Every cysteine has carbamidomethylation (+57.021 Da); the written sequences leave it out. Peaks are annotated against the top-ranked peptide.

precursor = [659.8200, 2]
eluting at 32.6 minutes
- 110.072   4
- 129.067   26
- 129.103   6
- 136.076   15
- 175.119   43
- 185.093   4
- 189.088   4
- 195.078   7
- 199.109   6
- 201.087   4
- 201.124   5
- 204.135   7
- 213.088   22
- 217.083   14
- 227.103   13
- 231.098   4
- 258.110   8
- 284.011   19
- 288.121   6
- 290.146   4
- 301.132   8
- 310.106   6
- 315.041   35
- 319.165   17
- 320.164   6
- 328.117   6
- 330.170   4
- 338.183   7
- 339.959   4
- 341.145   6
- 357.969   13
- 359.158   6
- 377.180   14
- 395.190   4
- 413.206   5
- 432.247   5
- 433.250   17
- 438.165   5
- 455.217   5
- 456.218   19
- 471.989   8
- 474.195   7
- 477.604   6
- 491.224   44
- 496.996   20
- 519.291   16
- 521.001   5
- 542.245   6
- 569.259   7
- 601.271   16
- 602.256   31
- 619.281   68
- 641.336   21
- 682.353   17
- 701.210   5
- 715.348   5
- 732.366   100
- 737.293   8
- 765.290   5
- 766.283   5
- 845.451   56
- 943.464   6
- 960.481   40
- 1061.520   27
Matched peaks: 732.366 is y6+, 619.281 is y5+, 845.451 is y7+, 491.224 is y4+, 175.119 is y1+, 960.481 is y8+, 602.256 is y5-NH3+, 1061.520 is y9+, 129.067 is b2+, 213.088 is int. ET-H2O, 601.271 is y5-H2O+, 217.083 is int. TD, 377.180 is y3+, 258.110 is b3+, 474.195 is y4-NH3+, 569.259 is b6-H2O+, 359.158 is b4+, 341.145 is b4-H2O+, 715.348 is y6-NH3+, 330.170 is int. TDL, 231.098 is int. ET, 201.087 is int. AE, 290.146 is y2+, 189.088 is int. TD-CO
Suggested sequence: GAETDLLQNSDR (confidence 99%)
PTMs: none | Formula: C52H87N17O23 | Monoisotopic mass: 1317.6161 Da | Matched intensity: 60% | Source protein: Glomulin (GLMN, Q92990) | Residues: 459-470 | Taxon: Homo sapiens | Residues whose order the peaks leave open: G1-A2

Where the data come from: Source species: Homo sapiens. These are HCD spectra.